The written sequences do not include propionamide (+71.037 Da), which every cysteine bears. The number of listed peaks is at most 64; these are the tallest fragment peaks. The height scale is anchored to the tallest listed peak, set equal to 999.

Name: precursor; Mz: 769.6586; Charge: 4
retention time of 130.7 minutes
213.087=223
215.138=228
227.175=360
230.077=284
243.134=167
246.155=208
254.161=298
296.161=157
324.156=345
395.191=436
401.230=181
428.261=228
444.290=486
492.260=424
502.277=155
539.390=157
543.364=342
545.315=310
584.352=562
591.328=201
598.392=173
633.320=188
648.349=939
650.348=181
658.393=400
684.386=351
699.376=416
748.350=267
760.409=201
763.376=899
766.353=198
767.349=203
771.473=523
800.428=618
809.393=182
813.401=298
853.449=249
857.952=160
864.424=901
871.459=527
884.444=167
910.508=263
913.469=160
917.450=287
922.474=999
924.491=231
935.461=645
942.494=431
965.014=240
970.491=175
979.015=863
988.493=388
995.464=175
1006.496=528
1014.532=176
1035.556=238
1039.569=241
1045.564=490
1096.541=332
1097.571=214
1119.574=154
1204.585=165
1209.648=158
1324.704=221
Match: IIAKIENQEGLDKFDEILAATDGVM[Oxidation]VAR [99%]
PTMs: oxidation on M25 | Cleavages seen: 16 of 27 | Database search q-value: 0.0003 | Order not fixed by the main ion series: A3-I5, N7-E9, G10-D12, K13-D15, M25-V26, A27-R28
Peak annotations: y2 246.155, y4 492.260, y5 591.328, y6 648.349, y7 763.376, y8 864.424, y9 935.461, y10 1006.496, y11 1119.574, y22²⁺ 1204.585, b2 227.175, b5 539.390, b9 1039.569, b12 1324.704, b15²⁺ 857.952, b16²⁺ 922.474, b17²⁺ 979.015, b18²⁺ 1035.556, y4-CH4SO 428.261, y6-CH4SO 584.352, y7-CH4SO 699.376, y8-CH4SO 800.428, y9-CH4SO 871.459, y9-H2O 917.450, y10-CH4SO 942.494, y10-H2O 988.493, b16-H2O²⁺ 913.469, b17-NH3²⁺ 970.491, internal IE-CO 215.138, internal IE 243.134

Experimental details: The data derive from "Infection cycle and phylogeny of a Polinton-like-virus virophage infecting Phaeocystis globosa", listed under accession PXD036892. Conditions of this sample: method: Q Exactive HF. The peptides result from digestion with trypsin. Which fragmentation method? HCD.